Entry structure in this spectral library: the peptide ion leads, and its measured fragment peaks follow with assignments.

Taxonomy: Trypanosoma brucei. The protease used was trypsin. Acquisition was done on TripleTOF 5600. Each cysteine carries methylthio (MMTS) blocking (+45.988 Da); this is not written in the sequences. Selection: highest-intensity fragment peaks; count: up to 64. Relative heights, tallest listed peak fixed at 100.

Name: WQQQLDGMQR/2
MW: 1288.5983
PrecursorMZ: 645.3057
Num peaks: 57
159.092 7 W immonium
170.061 4
175.118 1 y1
204.114 3
227.177 3
240.095 2
257.129 1 internal QQ
287.151 2 a2
298.120 9 b2-NH3
303.181 2 y2
315.146 12 b2
368.163 2
409.157 1
409.199 1
443.205 3 b3
488.232 1 y8^2
491.240 16 y4
492.232 2
498.274 1 internal QQQL
532.740 1
543.260 4 y9-H2O^2
552.261 2 y9^2
554.233 1 b4-NH3
571.268 3 b4
592.266 1
595.259 2
606.264 14 y5
627.781 1
628.278 11
636.296 1 p-H2O^2
636.792 12 p-NH3^2
684.349 3 b5
719.350 11 y6
799.370 3 b6
819.400 1
829.399 2 y7-H2O
830.380 2 y7-NH3
837.361 5
847.407 18 y7
948.368 1
957.447 5 y8-H2O
958.444 6 y8-NH3
959.430 1 a8
965.379 2
965.435 3
975.468 46 y8
987.435 1 b8
1064.498 6
1069.494 2
1077.490 3
1086.495 13 y9-NH3
1103.531 4 y9
1115.502 1 b9
1158.515 1
1238.542 2
1285.467 1
1289.599 100 p
Chance of being right: 99%

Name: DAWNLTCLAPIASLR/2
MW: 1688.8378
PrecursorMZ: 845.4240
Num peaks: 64
159.093 11 W immonium
175.118 2 y1
187.085 2
228.135 2 internal NL
258.126 2 internal AW
282.181 1 internal LAP
284.103 4
288.203 2 y2
301.130 9 internal WN
327.148 1
328.146 2
351.211 2
355.141 2 b3-H2O
373.151 8 b3
375.237 4 y3
397.172 2
414.209 4 internal WNL
441.212 3
442.173 2
446.279 4 y4
470.172 1 b4-NH3
478.178 1 internal NLTC
485.256 2 internal AWNL
487.197 15 b4
498.225 2
515.246 2
521.092 2
555.253 5
572.276 6 a5
582.276 2 b5-H2O
583.253 7 b5-NH3
586.326 2
600.282 18 b5
645.297 1
656.297 2
656.410 65 y6
666.283 3
683.316 3 b6-H2O
684.299 5 b6-NH3
701.322 7 b6
710.401 1
714.386 1
727.445 37 y7
777.332 2
827.907 1
832.314 6 b7-H2O
833.298 3 b7-NH3
836.920 2 p-NH3^2
840.536 24 y8
848.356 3
850.336 3 b7
945.394 2 b8-H2O
946.387 4 b8-NH3
963.407 8 b8
989.526 51 y9
1006.500 1
1016.437 5 b9-H2O
1034.441 13 b9
1090.573 100 y10
1203.654 18 y11
1299.668 4 y12-H2O
1317.703 19 y12
1671.821 11
1689.823 8
Chance of being right: 99%

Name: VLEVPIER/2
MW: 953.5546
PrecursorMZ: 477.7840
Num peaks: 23
175.119 1 y1
185.166 12 a2
213.162 16 b2
243.139 3 internal LE
257.657 2 y4^2
342.202 17 b3
371.706 1 y6^2
404.183 1
413.277 4 a4
417.246 2 y3
428.250 3 y7^2
441.271 8 b4
485.281 3
497.279 2 y4-NH3
514.297 55 y4
584.230 1
613.364 21 y5
724.391 4 y6-H2O
742.407 100 y6
855.497 11 y7
954.409 4
954.561 34 p
1203.504 1
Chance of being right: 99%

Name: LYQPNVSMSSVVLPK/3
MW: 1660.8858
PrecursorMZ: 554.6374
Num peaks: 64
104.053 11 M immonium
136.076 6 Y immonium
189.069 10
212.102 6 internal PN
226.117 6 internal QP
244.166 39 y2
249.160 25 a2
274.147 8
277.154 12 b2
292.126 4 internal YQ
302.151 14
311.169 10 internal PNV
357.249 20 y3
373.206 8 internal SSVV
380.194 10
392.702 7
398.206 7 internal PNVS
401.708 5
403.728 21
404.231 49
405.216 35 b3
422.200 5
456.316 22 y4
458.222 5
468.263 10
474.203 5
492.210 4
535.287 4
538.309 5
581.328 5
616.308 32 b5
629.344 12 y12^2
632.328 4
642.420 31 y6
653.368 4
676.353 4
686.355 4
698.360 5 b6-NH3
709.402 5
710.394 9
715.376 28 b6
719.135 12
729.451 100 y7
784.404 21 b7-H2O
785.396 4 b7-H2O iso1
787.416 6
802.406 29 b7
806.453 39
807.455 99
832.229 12
850.229 5
860.489 43 y8
864.420 5
933.456 6 b8
947.524 29 y9
1123.487 12
1239.666 6 y12-H2O
1252.523 19
1264.631 4
1349.711 4
1367.735 9 y13-H2O
1377.741 6
1385.764 8
1661.890 12 p
Chance of being right: 99%

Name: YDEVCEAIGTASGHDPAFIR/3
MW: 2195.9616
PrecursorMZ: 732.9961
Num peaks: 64
136.074 20 Y immonium
175.119 2 y1
233.092 4
245.078 5 internal DE
251.052 4 internal CE-CO
251.105 13 a2
279.045 8 internal CE
279.096 29 b2
279.134 7
298.135 2
338.183 2
344.158 2
350.083 7 internal CEA
380.142 5 a3
408.140 45 b3
461.201 7
479.205 6 a4
500.248 2 y9^2
507.206 15 b4
508.194 2
535.767 5 y10^2
554.257 3
578.218 3
586.310 5 y11^2
586.805 2 y11^2 iso1
603.361 56 y5
614.806 22 y12^2
626.258 6
656.194 5 b5
671.350 12 y13^2
671.863 4 y13^2 iso1
706.865 14 y14^2
718.399 4 y6
726.984 4 p-H2O^3
727.328 6 p-NH3^3
763.331 3
785.248 5 b6
836.880 4 y16-H2O^2
840.536 6
845.880 100 y16^2
856.280 4 b7
895.420 28 y17^2
895.935 13 y17^2 iso1
912.461 8 y8
976.961 3
977.422 5
981.488 4 y9-H2O
999.494 11 y9
1070.537 12 y10
1074.551 3
1088.394 5
1171.555 6 y11
1185.530 2
1186.496 2
1186.578 2
1210.618 2 y12-H2O
1228.599 29 y12
1316.513 3
1341.700 6 y13
1412.731 2 y14
1541.772 16 y15
1918.878 34 y18
2033.897 13 y19
2196.968 67 p
Chance of being right: 99%

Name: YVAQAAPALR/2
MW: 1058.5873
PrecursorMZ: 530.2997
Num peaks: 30
136.076 7 Y immonium
175.122 2 y1
183.078 1
200.104 3 internal AQ
235.145 32 a2
263.141 20 b2
271.140 5 internal AQA
334.177 6 b3
342.184 1
351.202 1
354.712 2
363.718 1 y7^2
390.717 1 y8-NH3^2
439.269 3 y4-NH3
456.293 23 y4
462.234 5 b4
505.267 1
516.247 1 b5-NH3
527.329 24 y5
533.271 5 b5
598.367 46 y6
604.310 4 b6
708.418 1
709.397 3 y7-NH3
726.428 26 y7
762.414 1
780.439 6 y8-NH3
797.462 100 y8
896.520 3 y9
1041.567 2
Chance of being right: 99%